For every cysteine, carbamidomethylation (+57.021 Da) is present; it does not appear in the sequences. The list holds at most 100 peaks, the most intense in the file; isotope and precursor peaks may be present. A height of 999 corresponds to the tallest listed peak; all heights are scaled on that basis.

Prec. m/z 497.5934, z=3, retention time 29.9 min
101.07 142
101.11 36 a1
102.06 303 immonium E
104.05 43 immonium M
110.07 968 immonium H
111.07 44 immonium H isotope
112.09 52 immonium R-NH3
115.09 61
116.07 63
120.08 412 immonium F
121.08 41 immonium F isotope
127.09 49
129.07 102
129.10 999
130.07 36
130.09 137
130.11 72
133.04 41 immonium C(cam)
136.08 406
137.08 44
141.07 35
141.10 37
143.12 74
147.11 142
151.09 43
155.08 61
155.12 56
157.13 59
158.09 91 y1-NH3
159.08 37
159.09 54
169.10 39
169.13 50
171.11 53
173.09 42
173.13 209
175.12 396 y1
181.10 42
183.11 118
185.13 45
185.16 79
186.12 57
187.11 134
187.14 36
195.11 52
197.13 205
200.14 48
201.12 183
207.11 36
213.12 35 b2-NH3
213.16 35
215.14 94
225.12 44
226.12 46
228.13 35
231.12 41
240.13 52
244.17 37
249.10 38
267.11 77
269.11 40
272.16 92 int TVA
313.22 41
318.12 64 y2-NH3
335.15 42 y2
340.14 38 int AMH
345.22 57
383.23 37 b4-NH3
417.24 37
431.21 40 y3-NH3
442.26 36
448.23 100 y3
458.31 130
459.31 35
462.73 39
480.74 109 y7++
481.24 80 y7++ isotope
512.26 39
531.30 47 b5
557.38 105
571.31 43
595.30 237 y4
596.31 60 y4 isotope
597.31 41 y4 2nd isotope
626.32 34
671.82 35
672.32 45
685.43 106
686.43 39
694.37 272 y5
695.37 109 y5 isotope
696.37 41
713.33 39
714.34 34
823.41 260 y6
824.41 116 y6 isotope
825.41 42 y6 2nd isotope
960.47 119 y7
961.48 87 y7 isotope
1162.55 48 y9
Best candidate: KTVAMHEVFLCR
Confidence in the match: 99%
Alternative assignments: nothing close
Modified residues: only the fixed ones
Chemical formula: C65H107N19O17S2
Precursor mass error: +3.3 ppm
Share of listed intensity explained: 45%
Organism: Homo sapiens
Measured neutral mass: 1489.758 Da

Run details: Organism: Homo sapiens. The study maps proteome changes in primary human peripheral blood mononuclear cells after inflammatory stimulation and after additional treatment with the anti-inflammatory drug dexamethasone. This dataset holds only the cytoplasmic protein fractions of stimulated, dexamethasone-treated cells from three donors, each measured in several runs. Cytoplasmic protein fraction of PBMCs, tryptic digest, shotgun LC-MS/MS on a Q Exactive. The sample: material: peripheral blood mononuclear cells; treatment: inflammatory stimulation plus dexamethasone; extract: cytoplasmic proteins. Cleavage enzyme: trypsin. Dissociation method: HCD.